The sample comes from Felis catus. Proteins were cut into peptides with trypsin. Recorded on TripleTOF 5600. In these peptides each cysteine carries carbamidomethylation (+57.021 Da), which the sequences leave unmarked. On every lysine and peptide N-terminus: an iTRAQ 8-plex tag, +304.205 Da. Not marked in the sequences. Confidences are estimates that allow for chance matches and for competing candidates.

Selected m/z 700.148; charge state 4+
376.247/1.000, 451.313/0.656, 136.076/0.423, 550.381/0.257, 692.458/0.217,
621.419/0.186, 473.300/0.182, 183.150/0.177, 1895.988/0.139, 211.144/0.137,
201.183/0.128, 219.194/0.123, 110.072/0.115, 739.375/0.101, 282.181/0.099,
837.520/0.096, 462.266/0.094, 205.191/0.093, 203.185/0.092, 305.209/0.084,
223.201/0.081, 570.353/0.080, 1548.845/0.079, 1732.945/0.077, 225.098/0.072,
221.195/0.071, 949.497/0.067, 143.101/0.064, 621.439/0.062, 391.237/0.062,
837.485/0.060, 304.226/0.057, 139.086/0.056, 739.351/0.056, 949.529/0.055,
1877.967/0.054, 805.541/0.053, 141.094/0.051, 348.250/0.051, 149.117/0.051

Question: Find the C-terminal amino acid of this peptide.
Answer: K (lysine).

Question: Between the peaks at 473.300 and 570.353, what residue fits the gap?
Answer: The spacing of 97.053 matches proline (P), whose residue mass is 97.053.

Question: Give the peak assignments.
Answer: 376.247: b1; 451.313: y1; 136.076: Y immonium; 550.381: y2; 692.458: y4; 621.419: y3; 473.300: b2; 183.150: int PI-CO; 1895.988: b15; 211.144: int PI; 110.072: H immonium; 282.181: int PLA; 837.520: b6; 462.266: int PPPVA; 305.209: intact tag; 570.353: b3; 1548.845: b12; 1732.945: b14; 225.098: int HS; 1877.967: b15-H2O; 805.541: y5; 348.250: a1

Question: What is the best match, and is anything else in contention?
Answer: APPPVAYNPIHSPSYPLAAVK - near certain, 99%

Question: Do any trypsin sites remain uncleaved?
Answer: It has none.

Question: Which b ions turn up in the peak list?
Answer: b1, b2, b3, b6, b12, b14 and b15.